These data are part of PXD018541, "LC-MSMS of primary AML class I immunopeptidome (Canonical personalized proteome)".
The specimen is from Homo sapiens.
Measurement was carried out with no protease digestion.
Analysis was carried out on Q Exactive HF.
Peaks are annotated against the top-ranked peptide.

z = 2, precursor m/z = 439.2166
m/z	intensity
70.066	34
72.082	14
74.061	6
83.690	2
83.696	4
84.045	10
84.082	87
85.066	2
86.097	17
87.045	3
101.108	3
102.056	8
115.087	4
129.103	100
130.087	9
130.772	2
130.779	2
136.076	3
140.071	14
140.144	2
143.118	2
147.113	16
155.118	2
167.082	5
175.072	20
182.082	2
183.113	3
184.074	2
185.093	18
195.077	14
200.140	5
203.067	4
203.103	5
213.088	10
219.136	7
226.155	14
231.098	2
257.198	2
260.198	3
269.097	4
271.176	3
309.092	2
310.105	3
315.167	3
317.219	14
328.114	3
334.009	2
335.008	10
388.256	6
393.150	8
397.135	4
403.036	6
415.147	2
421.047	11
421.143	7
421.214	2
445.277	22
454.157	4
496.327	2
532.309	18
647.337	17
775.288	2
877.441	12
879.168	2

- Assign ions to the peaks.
  147.11 is y1, 260.20 is y2, 317.22 is y3, 388.26 is y4, 445.28 is y5, 532.31 is y6, 647.34 is y7, 231.10 is b2, 129.10 is y1-H2O, 130.09 is y1-NH3, 315.17 is y7-H2O++, 213.09 is b2-H2O, 328.11 is b3-H2O, 415.15 is b4-H2O, 102.06 is a1, 203.10 is a2, 74.06 is imm(T), 84.05 is imm(E-H2O), 84.08 is imm(K-NH3), 86.10 is imm(L/I), 101.11 is imm(K)

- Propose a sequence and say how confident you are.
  {"ETDSGAGLK": 0.99}

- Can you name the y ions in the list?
  y1, y2, y3, y4, y5, y6 and y7.

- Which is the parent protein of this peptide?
  DNA fragmentation factor subunit alpha (DFFA, O00273), residues 115 to 123.

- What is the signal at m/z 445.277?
  Ion y5 is the peak at m/z 445.277: the last 5 residues (GAGLK), charge 1+.

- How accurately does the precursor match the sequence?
  theoretical_mz=439.2167; error=-0.3 ppm.